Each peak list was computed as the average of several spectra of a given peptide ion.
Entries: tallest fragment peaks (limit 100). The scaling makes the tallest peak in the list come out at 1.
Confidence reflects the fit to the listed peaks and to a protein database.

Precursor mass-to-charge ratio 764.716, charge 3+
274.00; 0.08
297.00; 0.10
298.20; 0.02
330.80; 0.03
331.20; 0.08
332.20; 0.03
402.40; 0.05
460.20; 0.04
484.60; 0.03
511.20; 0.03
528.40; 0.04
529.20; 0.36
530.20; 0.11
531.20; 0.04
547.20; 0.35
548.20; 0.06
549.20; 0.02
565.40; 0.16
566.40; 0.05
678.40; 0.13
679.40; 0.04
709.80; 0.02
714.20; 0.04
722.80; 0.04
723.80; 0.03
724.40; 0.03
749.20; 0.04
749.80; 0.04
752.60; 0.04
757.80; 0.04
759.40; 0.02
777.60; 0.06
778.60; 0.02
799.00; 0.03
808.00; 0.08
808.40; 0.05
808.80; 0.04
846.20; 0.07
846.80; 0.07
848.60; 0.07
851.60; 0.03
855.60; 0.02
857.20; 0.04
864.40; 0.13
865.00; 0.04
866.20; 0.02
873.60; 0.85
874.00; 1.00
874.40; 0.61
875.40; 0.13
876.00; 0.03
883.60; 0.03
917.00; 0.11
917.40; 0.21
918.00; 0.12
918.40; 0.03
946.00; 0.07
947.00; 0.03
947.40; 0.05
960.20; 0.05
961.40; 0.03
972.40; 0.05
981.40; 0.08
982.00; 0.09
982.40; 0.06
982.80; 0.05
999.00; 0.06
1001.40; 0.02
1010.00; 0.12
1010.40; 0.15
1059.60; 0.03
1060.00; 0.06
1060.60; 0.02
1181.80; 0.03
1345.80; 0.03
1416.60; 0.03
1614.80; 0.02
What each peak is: [(873.60, "y16++"), (529.20, "b5-H2O"), (547.20, "b5"), (917.40, "y17++"), (565.40, "y5"), (1010.40, "b19++"), (678.40, "y6"), (864.40, "b16++"), (297.00, "b3"), (981.40, "b18++"), (331.20, "y3"), (274.00, "y2"), (808.00, "b15++"), (946.00, "b17++"), (846.20, "b8"), (848.60, "y8"), (548.20, "b5 isotope"), (777.60, "y7"), (566.40, "y5 isotope"), (402.40, "y4"), (722.80, "b13++"), (460.20, "b4"), (679.40, "y6 isotope"), (1059.60, "b20++"), (1614.80, "b15"), (778.60, "y7 isotope")]
Best hit: Q[-17.0265]GQYSPMAIEEQVAVIYAGVR
Reliability: 0.99
Intensity explained: 47%; Cleavages seen: 12 of 20; Residues whose order the peaks leave open: Q1-Q3, P6-A8, I9-V13

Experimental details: Sample from Danio rerio. These are CID spectra. Fragment m/z values are accurate only to about 0.5.